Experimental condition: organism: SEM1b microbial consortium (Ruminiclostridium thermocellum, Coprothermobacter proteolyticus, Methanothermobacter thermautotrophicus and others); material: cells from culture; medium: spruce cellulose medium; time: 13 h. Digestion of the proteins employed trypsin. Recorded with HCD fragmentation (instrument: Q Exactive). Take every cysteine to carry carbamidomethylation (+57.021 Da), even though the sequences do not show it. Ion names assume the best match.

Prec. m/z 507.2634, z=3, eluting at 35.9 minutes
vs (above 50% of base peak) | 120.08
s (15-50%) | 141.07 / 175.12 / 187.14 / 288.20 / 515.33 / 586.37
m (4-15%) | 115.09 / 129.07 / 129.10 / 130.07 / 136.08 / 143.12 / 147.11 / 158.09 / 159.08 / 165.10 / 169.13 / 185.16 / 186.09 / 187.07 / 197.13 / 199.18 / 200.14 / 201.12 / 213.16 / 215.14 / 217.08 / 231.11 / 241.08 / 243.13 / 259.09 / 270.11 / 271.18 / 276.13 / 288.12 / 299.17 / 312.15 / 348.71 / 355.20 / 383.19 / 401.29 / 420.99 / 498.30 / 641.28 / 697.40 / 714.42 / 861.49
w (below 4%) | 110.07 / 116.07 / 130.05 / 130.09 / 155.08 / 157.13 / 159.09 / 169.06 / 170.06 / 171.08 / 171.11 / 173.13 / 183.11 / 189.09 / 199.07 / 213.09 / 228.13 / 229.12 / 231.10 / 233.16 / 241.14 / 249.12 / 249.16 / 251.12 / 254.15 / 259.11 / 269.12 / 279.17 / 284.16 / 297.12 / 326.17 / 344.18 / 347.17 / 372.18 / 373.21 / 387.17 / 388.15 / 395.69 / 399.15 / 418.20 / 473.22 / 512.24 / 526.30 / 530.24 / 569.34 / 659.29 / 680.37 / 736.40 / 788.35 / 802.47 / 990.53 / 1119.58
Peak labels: 175.12 is y1 +R | 288.20 is y2 +I | 401.29 is y3 +L | 515.33 is y4 +N | 586.37 is y5 +A | 714.42 is y6 +Q | 861.49 is y7 +F | 990.53 is y8 +E | 1119.58 is y9 +E | 187.07 is b2 +AD | 288.12 is b3 +T | 530.24 is b5 +LE | 659.29 is b6 +E | 158.09 is y1-NH3 | 271.18 is y2-NH3 | 498.30 is y4-NH3 | 569.34 is y5-NH3 | 697.40 is y6-NH3 | 169.06 is b2-H2O | 270.11 is b3-H2O | 383.19 is b4-H2O | 512.24 is b5-H2O | 641.28 is b6-H2O | 788.35 is b7-H2O | 159.08 is a2 | 186.09 is internal AN | 187.14 is internal TL-CO | 189.09 is internal DT-CO | 197.13 is internal TL-H2O | 199.07 is internal DT-H2O | 200.14 is internal NL-CO | 215.14 is internal TL | 217.08 is internal DT | 228.13 is internal NL | 231.10 is internal EE-CO | 241.08 is internal EE-H2O | 243.13 is internal LE | 259.09 is internal EE | 276.13 is internal FQ | 299.17 is internal ANL | 326.17 is internal TLE-H2O | 344.18 is internal TLE | 347.17 is internal FQA | 372.18 is internal LEE | 473.22 is internal TLEE | 120.08 is Imm-F
Matches:
  ADTLEEFQANLIR 0.99
Chemical formula: C66H106N18O23
Calculated monoisotopic mass: 1518.7678 Da
Intensity explained: 70%
Cleavages seen: 11 of 12
From protein: Phenylalanine and histidine ammonia-lyase (COPRO5265_0906, B5Y8Z0)
Location: 66-78
Protein's organism: Coprothermobacter proteolyticus
Neutral mass: 1518.768 Da